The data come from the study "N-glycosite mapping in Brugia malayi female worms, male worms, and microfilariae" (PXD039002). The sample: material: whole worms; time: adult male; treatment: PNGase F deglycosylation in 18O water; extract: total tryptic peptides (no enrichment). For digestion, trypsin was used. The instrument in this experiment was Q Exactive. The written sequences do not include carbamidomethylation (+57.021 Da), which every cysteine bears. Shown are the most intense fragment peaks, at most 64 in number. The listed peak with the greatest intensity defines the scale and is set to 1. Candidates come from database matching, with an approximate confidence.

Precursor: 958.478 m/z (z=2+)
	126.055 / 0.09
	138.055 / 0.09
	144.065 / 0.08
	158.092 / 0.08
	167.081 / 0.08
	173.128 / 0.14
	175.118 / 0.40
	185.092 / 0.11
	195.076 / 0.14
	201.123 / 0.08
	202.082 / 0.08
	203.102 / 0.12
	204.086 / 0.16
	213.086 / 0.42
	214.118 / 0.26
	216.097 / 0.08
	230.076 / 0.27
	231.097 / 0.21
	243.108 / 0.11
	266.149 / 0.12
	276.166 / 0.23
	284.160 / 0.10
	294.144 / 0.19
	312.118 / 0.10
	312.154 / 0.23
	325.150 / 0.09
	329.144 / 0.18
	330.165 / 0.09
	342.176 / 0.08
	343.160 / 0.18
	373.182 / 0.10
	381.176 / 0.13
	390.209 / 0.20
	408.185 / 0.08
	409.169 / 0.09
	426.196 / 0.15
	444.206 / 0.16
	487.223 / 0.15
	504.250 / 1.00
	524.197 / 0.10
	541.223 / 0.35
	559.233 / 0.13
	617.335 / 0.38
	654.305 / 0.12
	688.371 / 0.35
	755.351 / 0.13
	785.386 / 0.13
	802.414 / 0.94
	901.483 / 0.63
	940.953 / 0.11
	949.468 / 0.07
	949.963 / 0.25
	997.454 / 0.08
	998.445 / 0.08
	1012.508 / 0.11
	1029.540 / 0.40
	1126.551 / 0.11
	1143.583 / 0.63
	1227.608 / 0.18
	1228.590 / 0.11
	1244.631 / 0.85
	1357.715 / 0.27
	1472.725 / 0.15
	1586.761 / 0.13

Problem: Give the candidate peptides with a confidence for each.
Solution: ETVNDLTNQVNAINNTR 99%

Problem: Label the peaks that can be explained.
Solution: 175.12 [y1], 276.17 [y2], 390.21 [y3], 504.25 [y4], 617.34 [y5], 688.37 [y6], 802.41 [y7], 901.48 [y8], 1029.54 [y9], 1143.58 [y10], 1244.63 [y11], 1357.72 [y12], 231.10 [b2], 330.17 [b3], 444.21 [b4], 559.23 [b5], 158.09 [y1-NH3], 373.18 [y3-NH3], 487.22 [y4-NH3], 785.39 [y7-NH3], 1012.51 [y9-NH3], 1126.55 [y10-NH3], 1227.61 [y11-NH3], 213.09 [b2-H2O], 312.15 [b3-H2O], 426.20 [b4-H2O], 541.22 [b5-H2O], 654.31 [b6-H2O], 755.35 [b7-H2O], 997.45 [b9-H2O], 998.45 [b9-NH3], 203.10 [a2], 949.47 [prec-H2O++], 949.96 [prec-NH3++], 173.13 [internal TV-CO], 201.12 [internal TV], 202.08 [internal ND-CO], 214.12 [internal VN], 216.10 [internal TN], 230.08 [internal ND], 243.11 [internal NQ], 329.14 [internal VND], 342.18 [internal NQV], 343.16 [internal NDL]

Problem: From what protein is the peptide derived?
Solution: BMA-MYO-3 (Bma-myo-3, A0A1P6BIP7), residues 1725 to 1741.

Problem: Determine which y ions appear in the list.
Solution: y1, y2, y3, y4, y5, y6, y7, y8, y9, y10, y11 and y12.

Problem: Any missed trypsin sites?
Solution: It has none.